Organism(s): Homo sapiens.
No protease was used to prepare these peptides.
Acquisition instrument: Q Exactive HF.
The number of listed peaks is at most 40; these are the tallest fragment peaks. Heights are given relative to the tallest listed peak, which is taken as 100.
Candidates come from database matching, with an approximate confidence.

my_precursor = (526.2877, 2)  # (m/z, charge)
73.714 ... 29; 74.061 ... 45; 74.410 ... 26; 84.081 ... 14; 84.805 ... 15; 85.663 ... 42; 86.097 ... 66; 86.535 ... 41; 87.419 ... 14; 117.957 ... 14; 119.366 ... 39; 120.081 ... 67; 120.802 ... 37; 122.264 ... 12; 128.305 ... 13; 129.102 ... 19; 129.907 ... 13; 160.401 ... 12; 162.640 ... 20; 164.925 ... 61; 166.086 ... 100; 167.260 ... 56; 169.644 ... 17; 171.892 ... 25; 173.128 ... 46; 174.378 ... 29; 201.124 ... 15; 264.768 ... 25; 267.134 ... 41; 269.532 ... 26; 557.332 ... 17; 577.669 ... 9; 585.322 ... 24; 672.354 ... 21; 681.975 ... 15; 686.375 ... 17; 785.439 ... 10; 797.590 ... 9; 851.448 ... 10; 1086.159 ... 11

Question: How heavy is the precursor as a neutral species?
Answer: Mass (neutral) 1050.561 Da, computed as (m/z − 1.00728) × 2.

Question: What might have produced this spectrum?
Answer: TVKVEDLTF (confidence 0.99)

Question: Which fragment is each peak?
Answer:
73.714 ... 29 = none; 74.061 ... 45 = a(1); 74.410 ... 26 = none; 84.081 ... 14 = imm. K-NH3; 84.805 ... 15 = none; 85.663 ... 42 = none; 86.097 ... 66 = imm. L/I; 86.535 ... 41 = none; 87.419 ... 14 = none; 117.957 ... 14 = none; 119.366 ... 39 = none; 120.081 ... 67 = imm. F; 120.802 ... 37 = none; 122.264 ... 12 = none; 128.305 ... 13 = none; 129.102 ... 19 = none; 129.907 ... 13 = none; 160.401 ... 12 = none; 162.640 ... 20 = none; 164.925 ... 61 = none; 166.086 ... 100 = y(1); 167.260 ... 56 = none; 169.644 ... 17 = none; 171.892 ... 25 = none; 173.128 ... 46 = a(2); 174.378 ... 29 = none; 201.124 ... 15 = b(2); 264.768 ... 25 = none; 267.134 ... 41 = y(2); 269.532 ... 26 = none; 557.332 ... 17 = b(5); 577.669 ... 9 = none; 585.322 ... 24 = none; 672.354 ... 21 = b(6); 681.975 ... 15 = none; 686.375 ... 17 = none; 785.439 ... 10 = b(7); 797.590 ... 9 = none; 851.448 ... 10 = y(7); 1086.159 ... 11 = none